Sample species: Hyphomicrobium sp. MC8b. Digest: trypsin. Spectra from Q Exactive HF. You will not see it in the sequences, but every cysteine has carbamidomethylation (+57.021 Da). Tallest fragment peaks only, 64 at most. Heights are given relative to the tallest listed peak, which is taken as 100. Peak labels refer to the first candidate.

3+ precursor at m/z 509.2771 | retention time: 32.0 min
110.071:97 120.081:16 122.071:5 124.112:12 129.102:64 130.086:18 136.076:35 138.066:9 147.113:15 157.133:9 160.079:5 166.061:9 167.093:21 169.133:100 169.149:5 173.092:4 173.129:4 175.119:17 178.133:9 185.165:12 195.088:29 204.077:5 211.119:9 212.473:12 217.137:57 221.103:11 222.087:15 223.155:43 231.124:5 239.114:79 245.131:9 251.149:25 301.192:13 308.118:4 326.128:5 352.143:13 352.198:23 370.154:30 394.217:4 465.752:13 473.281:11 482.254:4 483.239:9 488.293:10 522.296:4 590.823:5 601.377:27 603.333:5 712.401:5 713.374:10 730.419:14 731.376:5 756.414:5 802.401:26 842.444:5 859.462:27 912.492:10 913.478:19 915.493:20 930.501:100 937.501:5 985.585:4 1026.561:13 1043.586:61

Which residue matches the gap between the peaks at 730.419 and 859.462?
The separation is 129.043, consistent with glutamate (E) at residue mass 129.043.

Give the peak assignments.
110.071  immonium H
129.102  y1-H2O
130.086  y1-NH3
147.113  y1
211.119  int TH-CO
217.137  a2
221.103  int TH-H2O
223.155  int HI-CO
239.114  int TH
245.131  b2
251.149  int HI
301.192  y5 2+
352.143  int MTH-H2O
352.198  int THI
370.154  int MTH
394.217  y10 3+
465.752  y8 2+
483.239  b4
488.293  y4
522.296  y9 2+
590.823  y10 2+
601.377  y5
712.401  y6-H2O
730.419  y6
842.444  y7-NH3
859.462  y7
912.492  y8-H2O
913.478  y8-NH3
930.501  y8
1026.561  y9-NH3
1043.586  y9

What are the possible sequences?
1) IMTHIAEEIRNAK	confident